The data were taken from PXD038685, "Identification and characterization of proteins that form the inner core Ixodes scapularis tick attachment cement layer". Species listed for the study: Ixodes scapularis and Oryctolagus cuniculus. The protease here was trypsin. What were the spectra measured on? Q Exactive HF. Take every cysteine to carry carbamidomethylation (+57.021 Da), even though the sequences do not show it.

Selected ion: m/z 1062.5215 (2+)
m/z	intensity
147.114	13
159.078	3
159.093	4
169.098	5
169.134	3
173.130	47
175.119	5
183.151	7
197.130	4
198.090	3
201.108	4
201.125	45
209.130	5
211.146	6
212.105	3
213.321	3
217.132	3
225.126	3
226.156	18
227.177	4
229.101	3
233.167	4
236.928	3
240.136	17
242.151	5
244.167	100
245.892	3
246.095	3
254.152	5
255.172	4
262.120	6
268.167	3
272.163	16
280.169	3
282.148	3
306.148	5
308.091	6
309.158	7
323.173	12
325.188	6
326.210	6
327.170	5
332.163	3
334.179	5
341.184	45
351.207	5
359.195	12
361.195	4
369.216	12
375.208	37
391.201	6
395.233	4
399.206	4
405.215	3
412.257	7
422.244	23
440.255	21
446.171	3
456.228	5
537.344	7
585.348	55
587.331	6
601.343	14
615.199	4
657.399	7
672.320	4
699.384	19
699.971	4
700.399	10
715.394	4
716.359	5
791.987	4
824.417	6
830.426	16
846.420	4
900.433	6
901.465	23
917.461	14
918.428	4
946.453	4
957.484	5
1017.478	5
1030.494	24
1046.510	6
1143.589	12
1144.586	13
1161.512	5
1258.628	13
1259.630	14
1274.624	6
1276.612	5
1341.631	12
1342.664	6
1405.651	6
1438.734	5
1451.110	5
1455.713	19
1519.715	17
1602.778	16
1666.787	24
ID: SIASVFNM(ox)DLEAMNPIMPK
Assignment confidence: 80%
Lower-ranked matches: SIASVFNMDLEAM(ox)NPIMPK, probability 15%
Localization is not certain.
Source protein: Putative vitellogenin-1 (A0A4D5RGV6)
Residues: 134-152
Neutral mass: 2123.028 Da
Assignments (top candidate):
147.114 → y1
244.167 → y2
375.208 → y3
585.348 → y5
699.384 → y6
830.426 → y7
901.465 → y8
1030.494 → y9
1143.589 → y10
1258.628 → y11
1405.651 → y12
1519.715 → y13
1666.787 → y14
201.125 → b2
272.163 → b3
359.195 → b4
226.156 → y2-H2O
1455.713 → y13-CH4SO
1602.778 → y14-CH4SO
918.428 → y16-NH3^2
254.152 → b3-H2O
341.184 → b4-H2O
440.255 → b5-H2O
587.331 → b6-H2O
1276.612 → b12-H2O
173.130 → a2
159.078 → int AS
183.151 → int PI-CO
201.108 → int MP-CO
211.146 → int PI
212.105 → int NP
229.101 → int MP
246.095 → int MN
262.120 → int FN
325.188 → int NPI
334.179 → int SVF
405.215 → int ASVF
446.171 → int EAMN
456.228 → int MNPI
1144.586 → y10 13C
1259.630 → y11 13C